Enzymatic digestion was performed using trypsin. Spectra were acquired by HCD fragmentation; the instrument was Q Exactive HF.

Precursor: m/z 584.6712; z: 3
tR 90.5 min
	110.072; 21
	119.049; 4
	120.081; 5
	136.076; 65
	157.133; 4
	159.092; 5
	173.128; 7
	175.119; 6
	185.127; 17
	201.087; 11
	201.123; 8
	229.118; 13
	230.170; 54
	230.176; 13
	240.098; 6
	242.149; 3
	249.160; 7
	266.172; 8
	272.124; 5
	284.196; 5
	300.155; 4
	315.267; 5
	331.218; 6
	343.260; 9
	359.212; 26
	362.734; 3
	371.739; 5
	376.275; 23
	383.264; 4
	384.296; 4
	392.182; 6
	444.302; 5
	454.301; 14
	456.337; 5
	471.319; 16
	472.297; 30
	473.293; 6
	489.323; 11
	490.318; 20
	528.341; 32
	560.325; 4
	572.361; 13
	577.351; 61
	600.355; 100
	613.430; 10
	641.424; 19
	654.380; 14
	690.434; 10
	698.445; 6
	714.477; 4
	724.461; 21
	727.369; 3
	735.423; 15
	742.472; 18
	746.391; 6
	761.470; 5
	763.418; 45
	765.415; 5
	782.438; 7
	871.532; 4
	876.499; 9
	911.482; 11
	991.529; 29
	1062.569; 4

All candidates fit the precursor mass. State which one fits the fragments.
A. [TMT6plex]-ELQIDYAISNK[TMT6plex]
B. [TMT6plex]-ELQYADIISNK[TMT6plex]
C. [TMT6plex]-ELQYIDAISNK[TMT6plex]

C = [TMT6plex]-ELQYIDAISNK[TMT6plex]. Ion types: b and y; matched: 10 for A, 9 for B and 12 for C.

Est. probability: 0.99
Assigned peaks:
mz,ion
136.076,Y immonium
157.133,int AI-28
173.128,int IS-28
185.127,int AI
201.123,int IS
229.118,int ID
230.170,cleaved tag
242.149,int LQ
300.155,int IDA
331.218,a1
359.212,b1
376.275,y1
392.182,int YID
444.302,a2
472.297,b2
473.293,y2-17
490.318,y2
560.325,y3-17
572.361,a3
577.351,y3
600.355,b3
690.434,y4
735.423,a4
746.391,b4-17
761.470,y5
763.418,b4
876.499,b5
991.529,b6
1062.569,b7